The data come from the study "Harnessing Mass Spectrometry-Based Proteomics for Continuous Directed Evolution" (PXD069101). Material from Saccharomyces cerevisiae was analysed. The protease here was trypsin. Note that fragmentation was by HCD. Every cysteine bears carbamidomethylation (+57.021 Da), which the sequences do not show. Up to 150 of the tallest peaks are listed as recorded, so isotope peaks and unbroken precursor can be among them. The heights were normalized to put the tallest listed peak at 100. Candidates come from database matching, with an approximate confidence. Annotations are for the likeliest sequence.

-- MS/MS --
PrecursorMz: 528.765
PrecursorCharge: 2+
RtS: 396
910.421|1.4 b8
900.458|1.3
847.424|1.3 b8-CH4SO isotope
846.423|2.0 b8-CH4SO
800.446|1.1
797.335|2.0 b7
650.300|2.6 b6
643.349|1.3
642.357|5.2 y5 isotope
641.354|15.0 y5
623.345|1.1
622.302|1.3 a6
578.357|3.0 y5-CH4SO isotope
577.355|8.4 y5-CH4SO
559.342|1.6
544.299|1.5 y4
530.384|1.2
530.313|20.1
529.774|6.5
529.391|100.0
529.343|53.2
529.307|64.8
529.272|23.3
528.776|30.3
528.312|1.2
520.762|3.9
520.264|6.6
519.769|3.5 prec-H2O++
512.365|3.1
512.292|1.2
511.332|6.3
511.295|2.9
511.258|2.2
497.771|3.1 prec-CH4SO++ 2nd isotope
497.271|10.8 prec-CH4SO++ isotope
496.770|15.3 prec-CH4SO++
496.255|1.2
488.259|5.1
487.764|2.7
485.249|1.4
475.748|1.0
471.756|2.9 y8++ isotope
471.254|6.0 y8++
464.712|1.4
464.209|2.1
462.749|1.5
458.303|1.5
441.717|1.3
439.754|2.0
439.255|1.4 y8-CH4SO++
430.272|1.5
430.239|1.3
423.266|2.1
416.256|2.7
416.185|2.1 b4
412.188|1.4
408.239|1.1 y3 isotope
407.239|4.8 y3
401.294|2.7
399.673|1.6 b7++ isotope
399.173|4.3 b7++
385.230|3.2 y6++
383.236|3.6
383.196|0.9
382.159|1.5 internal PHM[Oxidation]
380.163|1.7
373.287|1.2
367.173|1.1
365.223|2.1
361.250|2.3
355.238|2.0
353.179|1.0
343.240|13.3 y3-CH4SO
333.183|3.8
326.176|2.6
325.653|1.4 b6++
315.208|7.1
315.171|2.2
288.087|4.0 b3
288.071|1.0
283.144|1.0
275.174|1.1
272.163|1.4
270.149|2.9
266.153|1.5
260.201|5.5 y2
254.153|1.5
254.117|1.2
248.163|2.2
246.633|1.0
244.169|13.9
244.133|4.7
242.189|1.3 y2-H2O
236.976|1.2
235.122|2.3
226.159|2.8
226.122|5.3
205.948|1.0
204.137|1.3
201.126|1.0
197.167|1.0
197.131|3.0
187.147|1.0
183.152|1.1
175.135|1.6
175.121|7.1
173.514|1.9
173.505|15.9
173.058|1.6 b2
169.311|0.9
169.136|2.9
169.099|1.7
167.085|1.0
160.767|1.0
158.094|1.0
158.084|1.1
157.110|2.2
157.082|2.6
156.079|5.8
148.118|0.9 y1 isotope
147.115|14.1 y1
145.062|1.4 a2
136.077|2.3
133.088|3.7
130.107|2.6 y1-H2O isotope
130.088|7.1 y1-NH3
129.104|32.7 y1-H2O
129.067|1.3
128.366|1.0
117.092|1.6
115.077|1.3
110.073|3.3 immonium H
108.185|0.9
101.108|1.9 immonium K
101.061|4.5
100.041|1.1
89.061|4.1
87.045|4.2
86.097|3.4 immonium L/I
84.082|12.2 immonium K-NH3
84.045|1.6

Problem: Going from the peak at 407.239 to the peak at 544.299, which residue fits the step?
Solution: gap=137.060; residue=histidine (H); residue mass=137.059

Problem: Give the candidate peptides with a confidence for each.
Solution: N[Deamidated]GDKPHM[Oxidation]LK, firm